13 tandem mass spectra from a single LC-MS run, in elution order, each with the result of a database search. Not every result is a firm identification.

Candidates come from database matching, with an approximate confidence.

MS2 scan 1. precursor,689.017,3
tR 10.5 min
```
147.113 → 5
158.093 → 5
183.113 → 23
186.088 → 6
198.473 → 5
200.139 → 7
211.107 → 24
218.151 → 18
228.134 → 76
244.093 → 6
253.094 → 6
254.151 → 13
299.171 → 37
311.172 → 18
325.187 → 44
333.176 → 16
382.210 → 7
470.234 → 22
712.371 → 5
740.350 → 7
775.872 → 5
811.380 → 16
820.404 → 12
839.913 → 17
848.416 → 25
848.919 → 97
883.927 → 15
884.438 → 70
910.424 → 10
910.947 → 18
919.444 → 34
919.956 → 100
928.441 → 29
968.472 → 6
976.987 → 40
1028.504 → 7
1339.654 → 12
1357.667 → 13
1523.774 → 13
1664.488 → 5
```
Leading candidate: LNAAGD[-18.0106]AISDKVSENKHDAK (prob. 80%); else LNAAGDAISD[-18.0106]KVSENKHDAK (prob. 5%)
The fragments leave the site open.
Labelled peaks under the best match: {"y_1": 147.113, "int NA-CO": 158.093, "int NA": 186.088, "a_2": 200.139, "b_2-NH3": 211.107, "y_2": 218.151, "b_2": 228.134, "int EN": 244.093, "int HD": 253.094, "b_3": 299.171, "y_3": 333.176, "y_4": 470.234, "y_6": 712.371, "y_15-NH3++": 811.380, "y_16-NH3++": 839.913, "y_16++": 848.416, "y_17++": 883.927, "b_10": 910.424, "y_18-NH3++": 910.947, "y_18++": 919.444, "y_8": 928.441, "y_12-H2O": 1339.654, "y_12": 1357.667, "y_14-H2O": 1523.774}

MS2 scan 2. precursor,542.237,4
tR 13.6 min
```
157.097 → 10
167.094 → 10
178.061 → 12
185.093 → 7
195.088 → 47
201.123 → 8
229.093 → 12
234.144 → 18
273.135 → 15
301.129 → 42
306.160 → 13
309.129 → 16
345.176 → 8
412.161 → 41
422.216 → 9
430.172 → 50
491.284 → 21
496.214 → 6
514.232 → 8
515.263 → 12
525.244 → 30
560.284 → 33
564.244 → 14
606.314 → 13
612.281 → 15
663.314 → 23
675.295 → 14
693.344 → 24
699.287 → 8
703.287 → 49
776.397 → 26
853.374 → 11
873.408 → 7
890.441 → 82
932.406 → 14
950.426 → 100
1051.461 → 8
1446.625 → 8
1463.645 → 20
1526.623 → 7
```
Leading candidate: HYELC[+57.0215]PSNNTPC[+57.0215]SN[+0.9840]KESK (prob. 99%)
Modifications: carbamidomethylation on C5, carbamidomethylation on C12 and deamidation on N14
Molecular formula: C88H136N26O34S2
Source protein: Uncharacterized protein (SMACR_05495, A0A8S8ZTU5)
Order not shown by the fragments: H1-Y2, L4-C5, P6-T10, K15-E16, S17-K18
Labelled peaks: {"int PS-CO": 157.097, "int PS": 185.093, "int NN": 229.093, "y_2": 234.144, "a_2": 273.135, "b_2": 301.129, "y_3-H2O": 345.176, "b_3-H2O": 412.161, "b_3": 430.172, "y_4": 491.284, "b_4-H2O": 525.244, "y_5": 606.314, "y_12-NH3++": 675.295, "y_6": 693.344, "b_5": 703.287, "y_7": 853.374, "y_8-H2O": 932.406, "y_8": 950.426, "y_13-NH3": 1446.625, "y_13": 1463.645}

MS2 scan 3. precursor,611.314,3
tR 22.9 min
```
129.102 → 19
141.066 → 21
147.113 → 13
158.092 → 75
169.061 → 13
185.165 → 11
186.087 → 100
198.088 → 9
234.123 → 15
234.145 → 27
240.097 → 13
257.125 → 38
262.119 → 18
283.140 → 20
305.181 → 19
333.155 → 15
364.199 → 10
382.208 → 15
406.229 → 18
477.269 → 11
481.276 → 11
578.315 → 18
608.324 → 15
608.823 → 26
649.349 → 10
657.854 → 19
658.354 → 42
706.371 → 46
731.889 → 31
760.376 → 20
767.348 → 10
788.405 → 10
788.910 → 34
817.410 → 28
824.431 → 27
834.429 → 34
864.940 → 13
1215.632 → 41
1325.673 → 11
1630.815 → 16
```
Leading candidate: NAANFVGD[-18.0106]KVQGATATASK (prob. 85%)
Modifications: dehydration on D8
Molecular formula: C78H126N24O27
Source protein: Glucose-repressible protein (SMACR_02601, A0A8S9A659)
Order not shown by the fragments: N1-A2, N4-F5, G7-V10
Labelled peaks: {"y_1-H2O": 129.102, "y_1": 147.113, "a_2": 158.092, "b_2-NH3": 169.061, "b_2": 186.087, "int NF-CO": 234.123, "y_2": 234.145, "b_3-NH3": 240.097, "b_3": 257.125, "int NF": 262.119, "int GD[-18.0106]K": 283.140, "y_3": 305.181, "int ANF": 333.155, "int VGD[-18.0106]K": 382.208, "y_4": 406.229, "y_5": 477.269, "y_6": 578.315, "y_13++": 608.324, "y_7": 649.349, "y_14++": 657.854, "y_8": 706.371, "y_16++": 788.405, "y_9-NH3": 817.410, "y_9": 834.429, "y_13": 1215.632}

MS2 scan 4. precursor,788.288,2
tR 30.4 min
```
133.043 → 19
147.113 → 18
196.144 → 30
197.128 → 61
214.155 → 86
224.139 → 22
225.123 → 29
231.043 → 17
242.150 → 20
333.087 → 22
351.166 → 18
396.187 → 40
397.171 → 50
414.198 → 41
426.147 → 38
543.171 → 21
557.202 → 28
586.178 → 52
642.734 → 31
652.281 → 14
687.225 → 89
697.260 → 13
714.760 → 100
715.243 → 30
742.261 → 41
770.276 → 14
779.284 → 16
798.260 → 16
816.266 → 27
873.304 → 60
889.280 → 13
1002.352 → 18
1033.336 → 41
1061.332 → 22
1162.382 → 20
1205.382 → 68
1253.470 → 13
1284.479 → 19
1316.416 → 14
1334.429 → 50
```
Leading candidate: QLGDC[+57.0215]WTC[+57.0215]C[+305.0682]K (prob. 90%)
Modifications: carbamidomethylation on C5, carbamidomethylation on C8 and glutathionylation on C9
Molecular formula: C61H94N18O23S4
Source protein: Uncharacterized protein (SMACR_05197, A0A8S8ZSJ1)
Order not shown by the fragments: Q1-L2, G3-D4, T7-C9
Labelled peaks: {"immonium C(cam)": 133.043, "y_1": 147.113, "a_2": 214.155, "b_2-H2O": 224.139, "b_2-NH3": 225.123, "b_2": 242.150, "int GDC[+57.0215]": 333.087, "b_4-H2O": 396.187, "b_4-NH3": 397.171, "b_4": 414.198, "b_5-NH3": 557.202, "precursor-H2O++": 779.284, "y_4-H2O": 798.260, "y_4": 816.266, "y_5": 1002.352, "y_6": 1162.382, "y_8-H2O": 1316.416, "y_8": 1334.429}

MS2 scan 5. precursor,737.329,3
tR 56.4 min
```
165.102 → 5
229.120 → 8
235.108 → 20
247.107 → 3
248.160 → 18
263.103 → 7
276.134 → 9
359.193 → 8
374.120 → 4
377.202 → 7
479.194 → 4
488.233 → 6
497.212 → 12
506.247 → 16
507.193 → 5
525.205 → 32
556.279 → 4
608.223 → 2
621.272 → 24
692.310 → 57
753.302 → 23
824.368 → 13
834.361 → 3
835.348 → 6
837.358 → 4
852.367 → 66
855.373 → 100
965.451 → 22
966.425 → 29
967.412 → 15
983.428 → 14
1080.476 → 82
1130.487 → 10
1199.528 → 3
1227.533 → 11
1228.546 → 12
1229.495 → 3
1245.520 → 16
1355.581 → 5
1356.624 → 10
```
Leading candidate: N[+0.9840]GNTHPMVIDFQYADEETK (prob. 95%)
Modifications: deamidation on N1
Molecular formula: C95H140N24O35S
Source protein: AA1-like domain-containing protein (SMACR_04579, A0A8S9A4B2)
Order not shown by the fragments: N1-H5, P6-M7, T18-K19
Labelled peaks: {"int ID": 229.120, "int YA": 235.108, "y_2": 248.160, "b_5++": 263.103, "int FQ": 276.134, "y_3-H2O": 359.193, "int DEE": 374.120, "y_3": 377.202, "y_4-H2O": 488.233, "a_5": 497.212, "y_4": 506.247, "b_5-H2O": 507.193, "b_5": 525.205, "int PMVID": 556.279, "y_5": 621.272, "y_6": 692.310, "b_7": 753.302, "a_8": 824.368, "b_8-H2O": 834.361, "b_8-NH3": 835.348, "y_7-H2O": 837.358, "b_8": 852.367, "y_7": 855.373, "b_9": 965.451, "y_8": 983.428, "b_10": 1080.476, "y_9": 1130.487, "b_11": 1227.533, "b_11 isotope": 1228.546, "y_10": 1245.520}

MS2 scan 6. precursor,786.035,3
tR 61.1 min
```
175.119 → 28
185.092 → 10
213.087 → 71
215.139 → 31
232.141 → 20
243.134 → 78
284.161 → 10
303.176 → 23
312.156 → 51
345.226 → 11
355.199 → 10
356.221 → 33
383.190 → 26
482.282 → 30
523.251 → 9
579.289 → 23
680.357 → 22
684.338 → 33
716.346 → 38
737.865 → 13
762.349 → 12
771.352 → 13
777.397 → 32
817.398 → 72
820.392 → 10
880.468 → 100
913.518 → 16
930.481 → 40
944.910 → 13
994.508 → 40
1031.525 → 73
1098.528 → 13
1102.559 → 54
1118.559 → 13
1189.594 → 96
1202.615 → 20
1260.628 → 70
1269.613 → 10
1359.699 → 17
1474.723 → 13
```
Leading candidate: IELLC[+57.0215]AC[+57.0215]GGN[+0.9840]C[+57.0215]LNPVSDHIGR (prob. 75%); else IELLC[+57.0215]AC[+57.0215]GGNC[+57.0215]LNPVSDHIGR as its M+1 isotope (prob. 5%)
Labelled peaks under the best match: {"y_1": 175.119, "a_2": 215.139, "y_2": 232.141, "b_2": 243.134, "int PVS": 284.161, "y_3": 345.226, "b_3": 356.221, "y_4": 482.282, "y_6": 684.338, "y_8": 880.468, "y_9": 994.508}

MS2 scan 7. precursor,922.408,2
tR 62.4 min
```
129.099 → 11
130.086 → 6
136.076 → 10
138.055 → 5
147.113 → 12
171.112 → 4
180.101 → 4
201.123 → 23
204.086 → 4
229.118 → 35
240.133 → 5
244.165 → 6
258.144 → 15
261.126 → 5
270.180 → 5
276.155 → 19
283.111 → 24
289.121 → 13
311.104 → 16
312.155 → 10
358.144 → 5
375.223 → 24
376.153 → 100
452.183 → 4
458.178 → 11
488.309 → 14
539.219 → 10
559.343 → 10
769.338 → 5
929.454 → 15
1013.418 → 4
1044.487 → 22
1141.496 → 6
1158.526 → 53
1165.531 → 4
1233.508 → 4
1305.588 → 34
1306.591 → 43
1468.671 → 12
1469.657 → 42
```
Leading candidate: DIM[+15.9949]YFNDDD[-18.0106]GTALVEK (prob. 40%); else DIM[+15.9949]YFNDD[-18.0106]DGTALVEK (prob. 40%); else DIM[+15.9949]YFNDDDGT[-18.0106]ALVEK (prob. 5%)
The fragments leave the site open.
Source protein: 6-phosphogluconate dehydrogenase, decarboxylating (SMACR_02832, A0A8S9A005)
Labelled peaks under the best match: {"y_1-NH3": 130.086, "immonium Y": 136.076, "y_1": 147.113, "a_2": 201.123, "b_2": 229.118, "y_2-H2O": 258.144, "int IM[+15.9949]": 261.126, "y_2": 276.155, "int M[+15.9949]Y-CO": 283.111, "int M[+15.9949]Y": 311.104, "b_3-CH4SO": 312.155, "b_3-H2O": 358.144, "y_3": 375.223, "b_3": 376.153, "int M[+15.9949]YF": 458.178, "y_4": 488.309, "b_4": 539.219, "y_5": 559.343, "y_9": 929.454, "y_10": 1044.487, "y_11-NH3": 1141.496, "y_11": 1158.526, "y_12": 1305.588, "y_12 isotope": 1306.591, "y_13": 1468.671}

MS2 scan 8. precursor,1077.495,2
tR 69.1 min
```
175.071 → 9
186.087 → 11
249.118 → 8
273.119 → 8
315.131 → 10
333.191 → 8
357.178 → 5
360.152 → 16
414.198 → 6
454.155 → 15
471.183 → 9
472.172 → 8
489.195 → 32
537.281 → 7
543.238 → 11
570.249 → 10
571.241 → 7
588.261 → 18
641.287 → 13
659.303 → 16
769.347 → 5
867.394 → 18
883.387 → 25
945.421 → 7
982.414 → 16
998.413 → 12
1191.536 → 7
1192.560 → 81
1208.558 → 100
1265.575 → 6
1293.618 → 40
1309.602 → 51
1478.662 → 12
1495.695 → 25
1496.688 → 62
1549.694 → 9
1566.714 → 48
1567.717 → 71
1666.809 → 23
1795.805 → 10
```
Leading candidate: SSGQEVAW[+15.9949]TPIDNSEGFWK (prob. 50%); else SSGQEVAWTP[+15.9949]IDNSEGFWK (prob. 15%)
The fragments leave the site open.
Labelled peaks under the best match: {"b_2": 175.071, "int GQ": 186.087, "int SGQ": 273.119, "int GQE": 315.131, "y_2": 333.191, "int QEV": 357.178, "b_4": 360.152, "int GQEV": 414.198, "b_5-H2O": 471.183, "b_5-NH3": 472.172, "b_5": 489.195, "y_4": 537.281, "b_6-H2O": 570.249, "b_6-NH3": 571.241, "b_6": 588.261, "b_7-H2O": 641.287, "b_7": 659.303, "y_7": 867.394, "y_8": 982.414, "y_10": 1192.560, "y_11": 1293.618, "y_12-NH3": 1478.662, "y_12": 1495.695, "y_13-NH3": 1549.694, "y_13": 1566.714, "y_13 isotope": 1567.717}

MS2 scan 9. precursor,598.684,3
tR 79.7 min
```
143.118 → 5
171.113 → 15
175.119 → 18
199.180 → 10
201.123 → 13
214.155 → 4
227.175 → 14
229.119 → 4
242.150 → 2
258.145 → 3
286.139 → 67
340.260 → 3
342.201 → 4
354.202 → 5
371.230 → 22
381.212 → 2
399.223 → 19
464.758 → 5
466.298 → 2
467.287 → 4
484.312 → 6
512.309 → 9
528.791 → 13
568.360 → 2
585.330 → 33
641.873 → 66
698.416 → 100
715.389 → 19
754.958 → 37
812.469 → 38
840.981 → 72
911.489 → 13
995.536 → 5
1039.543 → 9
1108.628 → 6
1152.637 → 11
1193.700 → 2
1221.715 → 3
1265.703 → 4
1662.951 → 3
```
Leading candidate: LGDILILQGRPCQVIR (prob. 99%)
Modifications: none
Molecular formula: C79H140N24O21S
Source protein: Translation elongation factor IF5A C-terminal domain-containing protein (SMACR_01601, A0A8S8ZZ67)
Order not shown by the fragments: G9-R10, P11-I15
Labelled peaks: {"a_2": 143.118, "b_2": 171.113, "y_1": 175.119, "int IL-CO": 199.180, "int DI-CO": 201.123, "int LQ-CO": 214.155, "int IL": 227.175, "int DI": 229.119, "int LQ": 242.150, "a_3": 258.145, "b_3": 286.139, "int ILI": 340.260, "int DIL": 342.201, "a_4": 371.230, "b_4-H2O": 381.212, "b_4": 399.223, "y_8++": 464.758, "a_5": 484.312, "b_5": 512.309, "y_9++": 528.791, "y_10++": 585.330, "y_11++": 641.873, "y_12++": 698.416, "y_6": 715.389, "y_13++": 754.958, "y_14++": 812.469, "y_15++": 840.981, "y_8-NH3": 911.489, "y_9-NH3": 1039.543, "y_10-NH3": 1152.637, "y_11-NH3": 1265.703, "y_15-H2O": 1662.951}

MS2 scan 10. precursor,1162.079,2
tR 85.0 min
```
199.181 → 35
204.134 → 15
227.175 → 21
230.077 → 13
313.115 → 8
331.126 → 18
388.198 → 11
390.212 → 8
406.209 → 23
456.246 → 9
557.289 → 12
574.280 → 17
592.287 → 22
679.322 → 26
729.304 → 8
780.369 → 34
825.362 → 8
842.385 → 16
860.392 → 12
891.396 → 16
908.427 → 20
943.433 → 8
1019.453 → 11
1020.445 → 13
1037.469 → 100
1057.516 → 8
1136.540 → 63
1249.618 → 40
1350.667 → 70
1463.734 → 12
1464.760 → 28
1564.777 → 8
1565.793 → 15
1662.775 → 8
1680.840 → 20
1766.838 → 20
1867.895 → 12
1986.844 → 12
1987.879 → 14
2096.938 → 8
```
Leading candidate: LINDTSDTLTLVEQTSWW[+15.9949]GK (prob. 60%); else LINDTSDTLTLVEQTSW[+15.9949]WGK (prob. 15%)
The fragments leave the site open.
Labelled peaks under the best match: {"a_2": 199.181, "y_2": 204.134, "b_2": 227.175, "int ND": 230.077, "int NDT-H2O": 313.115, "int NDT": 331.126, "y_3-H2O": 388.198, "y_3": 406.209, "b_4": 456.246, "b_5": 557.289, "y_4-H2O": 574.280, "y_4": 592.287, "y_5": 679.322, "y_6": 780.369, "b_8-H2O": 842.385, "b_8": 860.392, "y_7-NH3": 891.396, "y_7": 908.427, "y_8-H2O": 1019.453, "y_8-NH3": 1020.445, "y_8": 1037.469, "b_10-NH3": 1057.516, "y_9": 1136.540, "y_10": 1249.618, "y_11": 1350.667, "y_12": 1463.734, "y_13": 1564.777, "y_14-NH3": 1662.775, "y_15": 1766.838, "y_16": 1867.895, "y_18": 2096.938}

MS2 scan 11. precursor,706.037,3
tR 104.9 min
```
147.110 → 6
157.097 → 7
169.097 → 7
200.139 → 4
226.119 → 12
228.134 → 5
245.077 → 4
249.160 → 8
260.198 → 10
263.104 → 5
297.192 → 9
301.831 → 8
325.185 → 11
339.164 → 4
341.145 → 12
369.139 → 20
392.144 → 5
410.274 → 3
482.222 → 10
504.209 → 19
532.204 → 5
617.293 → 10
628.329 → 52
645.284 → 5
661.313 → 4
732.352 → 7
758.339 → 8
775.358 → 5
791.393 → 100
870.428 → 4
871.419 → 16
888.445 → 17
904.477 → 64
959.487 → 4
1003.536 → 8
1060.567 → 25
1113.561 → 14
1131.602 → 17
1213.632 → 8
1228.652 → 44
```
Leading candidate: GVFDELNLPAGVLYGD[-18.0106]DVLK (prob. 45%); else GVFDELNLPAGVLYGDD[-18.0106]VLK (prob. 40%)
The fragments leave the site open.
Source protein: Fructose-bisphosphate aldolase (SMACR_08213, A0A8S8ZDL3)
Labelled peaks under the best match: {"y_1": 147.110, "b_2": 157.097, "int PA": 169.097, "int LN-CO": 200.139, "int PAG": 226.119, "int LN": 228.134, "int DE": 245.077, "y_2": 260.198, "int FD": 263.104, "int NLP": 325.185, "int GD[-18.0106]DV": 369.139, "int FDE": 392.144, "y_6": 628.329, "b_6": 661.313, "b_7-NH3": 758.339, "b_7": 775.358, "y_7": 791.393, "b_8-H2O": 870.428, "b_8-NH3": 871.419, "b_8": 888.445, "y_8": 904.477, "y_9": 1003.536, "y_10": 1060.567, "b_11": 1113.561, "y_11": 1131.602, "y_12": 1228.652}

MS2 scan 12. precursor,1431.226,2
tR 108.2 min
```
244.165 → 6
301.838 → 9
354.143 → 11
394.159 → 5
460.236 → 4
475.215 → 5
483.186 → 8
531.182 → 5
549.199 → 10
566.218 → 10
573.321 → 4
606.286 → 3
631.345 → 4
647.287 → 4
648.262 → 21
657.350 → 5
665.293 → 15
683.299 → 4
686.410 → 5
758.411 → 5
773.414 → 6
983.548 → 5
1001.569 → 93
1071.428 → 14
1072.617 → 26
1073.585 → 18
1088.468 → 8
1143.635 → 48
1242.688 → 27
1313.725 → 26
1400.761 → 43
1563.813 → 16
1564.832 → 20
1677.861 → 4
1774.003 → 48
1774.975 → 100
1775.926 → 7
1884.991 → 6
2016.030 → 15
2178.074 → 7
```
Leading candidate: W[+3.9949]YETVYNQPIYSAVAAPFALLDTPK (prob. 90%)
Modifications: oxidation to kynurenine on W1
Molecular formula: C136H197N29O39
Source protein: Uncharacterized protein (SMACR_02671, A0A8S9A356)
Order not shown by the fragments: W1-Y2, T4-V5, N7-Q8, P9-I10, P17-A19, D22-T23, P24-K25
Labelled peaks: {"y_2": 244.165, "b_2": 354.143, "int YET": 394.159, "y_4": 460.236, "b_3": 483.186, "b_4-H2O": 566.218, "y_5": 573.321, "int PIYSAV": 631.345, "b_5-H2O": 665.293, "b_5": 683.299, "y_6": 686.410, "y_15-H2O++": 773.414, "y_9-H2O": 983.548, "y_9": 1001.569, "b_8-NH3": 1071.428, "y_10": 1072.617, "b_8": 1088.468, "y_11": 1143.635, "y_12": 1242.688, "y_13": 1313.725, "y_14": 1400.761, "y_15": 1563.813, "y_17": 1774.003, "y_18-NH3": 1884.991, "y_19": 2016.030}

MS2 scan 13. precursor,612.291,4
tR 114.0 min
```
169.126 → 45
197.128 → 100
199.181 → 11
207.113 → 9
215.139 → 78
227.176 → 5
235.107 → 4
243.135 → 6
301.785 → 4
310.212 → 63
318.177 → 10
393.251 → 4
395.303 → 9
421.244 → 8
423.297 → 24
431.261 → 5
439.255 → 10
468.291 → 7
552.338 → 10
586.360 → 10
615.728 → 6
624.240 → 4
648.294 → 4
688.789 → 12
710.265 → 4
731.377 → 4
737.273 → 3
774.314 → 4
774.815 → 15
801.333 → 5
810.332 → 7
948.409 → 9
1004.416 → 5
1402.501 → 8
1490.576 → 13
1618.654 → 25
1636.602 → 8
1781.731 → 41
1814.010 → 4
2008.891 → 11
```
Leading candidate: EIPVLIYAGDADFIC[+57.0215]NWLGNK with a calcium ion in place of two protons (+37.947 Da) (unlocalised) (prob. 90%)
Source protein: Carboxypeptidase (SMACR_01911, A0A8S8ZX07)
Labelled peaks: {"a_2": 215.139, "b_2": 243.135, "int IPV": 310.212, "y_3": 318.177, "b_4-H2O": 421.244, "int IPVL": 423.297, "y_4": 431.261, "b_4": 439.255, "b_5": 552.338, "int PVLIY": 586.360, "y_6": 731.377, "y_13++": 774.314, "y_14-NH3++": 801.333, "y_12": 1490.576, "y_14": 1618.654, "y_15": 1781.731}

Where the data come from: The analysed material came from Sordaria macrospora. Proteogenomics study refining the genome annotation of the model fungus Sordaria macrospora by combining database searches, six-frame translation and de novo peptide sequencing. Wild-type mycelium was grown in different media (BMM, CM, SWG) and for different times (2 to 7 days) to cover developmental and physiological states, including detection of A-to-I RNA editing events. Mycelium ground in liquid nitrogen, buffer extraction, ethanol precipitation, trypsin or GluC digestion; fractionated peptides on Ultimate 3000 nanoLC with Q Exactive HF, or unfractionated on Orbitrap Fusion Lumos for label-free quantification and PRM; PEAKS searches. The protease used was trypsin.